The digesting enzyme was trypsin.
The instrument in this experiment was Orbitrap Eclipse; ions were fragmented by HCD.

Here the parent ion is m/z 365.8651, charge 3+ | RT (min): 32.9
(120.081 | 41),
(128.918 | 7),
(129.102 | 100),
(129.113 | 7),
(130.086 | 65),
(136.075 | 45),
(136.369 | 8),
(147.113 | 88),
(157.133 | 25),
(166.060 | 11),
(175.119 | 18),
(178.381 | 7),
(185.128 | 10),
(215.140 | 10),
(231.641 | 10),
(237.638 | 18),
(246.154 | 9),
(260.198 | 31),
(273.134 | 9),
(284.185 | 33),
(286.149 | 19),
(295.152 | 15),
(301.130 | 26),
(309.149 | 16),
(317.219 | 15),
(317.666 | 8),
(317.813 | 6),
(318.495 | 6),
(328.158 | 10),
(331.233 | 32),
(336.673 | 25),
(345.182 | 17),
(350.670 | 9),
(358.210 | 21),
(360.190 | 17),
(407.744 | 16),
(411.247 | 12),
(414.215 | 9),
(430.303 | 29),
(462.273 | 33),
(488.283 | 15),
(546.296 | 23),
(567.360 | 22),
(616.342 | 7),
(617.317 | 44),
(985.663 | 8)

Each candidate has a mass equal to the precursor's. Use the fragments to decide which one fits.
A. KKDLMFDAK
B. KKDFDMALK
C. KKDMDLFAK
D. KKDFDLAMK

KKDFDMALK, option B. Compare the matched b and y ions: 3 for A, 7 for B, 2 for C and 5 for D.

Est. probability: 0.99
Matched peaks: 120.081 is F immonium; 129.102 is b2^2; 130.086 is y1-17; 147.113 is y1; 157.133 is internal AL-28; 185.128 is internal AL; 231.641 is y4^2; 260.198 is y2; 309.149 is b5-17^2; 317.666 is b5^2; 331.233 is y3; 360.190 is prec-17^3; 462.273 is y4